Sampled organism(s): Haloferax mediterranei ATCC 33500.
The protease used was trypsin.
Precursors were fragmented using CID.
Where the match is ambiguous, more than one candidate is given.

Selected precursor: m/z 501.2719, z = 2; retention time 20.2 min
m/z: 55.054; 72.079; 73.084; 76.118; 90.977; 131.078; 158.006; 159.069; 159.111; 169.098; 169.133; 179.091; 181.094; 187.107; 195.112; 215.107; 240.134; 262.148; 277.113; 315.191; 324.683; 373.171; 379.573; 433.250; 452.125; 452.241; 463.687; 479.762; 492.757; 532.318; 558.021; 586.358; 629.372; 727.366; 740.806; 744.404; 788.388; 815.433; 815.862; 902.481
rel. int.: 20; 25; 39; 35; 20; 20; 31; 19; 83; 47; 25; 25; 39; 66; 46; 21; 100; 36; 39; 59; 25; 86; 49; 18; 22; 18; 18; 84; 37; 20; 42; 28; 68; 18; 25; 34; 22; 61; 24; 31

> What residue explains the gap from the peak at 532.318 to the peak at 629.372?
The two peaks differ by 97.054; this matches proline (P), residue mass 97.053.

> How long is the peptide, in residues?
Length: 9 residues.

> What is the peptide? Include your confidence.
  VSADPVK[Carbamyl]SR | highly likely

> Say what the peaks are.
  72.079 imm. V
  159.111 a2
  169.098 b2-H2O
  187.107 b2
  240.134 b3-H2O
  262.148 y2
  315.191 y5++
  373.171 b4
  433.250 y3
  492.757 precursor-NH3++
  532.318 y4
  629.372 y5
  727.366 y6-NH3
  744.404 y6
  815.433 y7
  902.481 y8

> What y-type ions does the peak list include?
y2, y3, y4, y5, y6, y7 and y8.

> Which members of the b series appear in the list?
b2 and b4.

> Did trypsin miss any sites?
None present.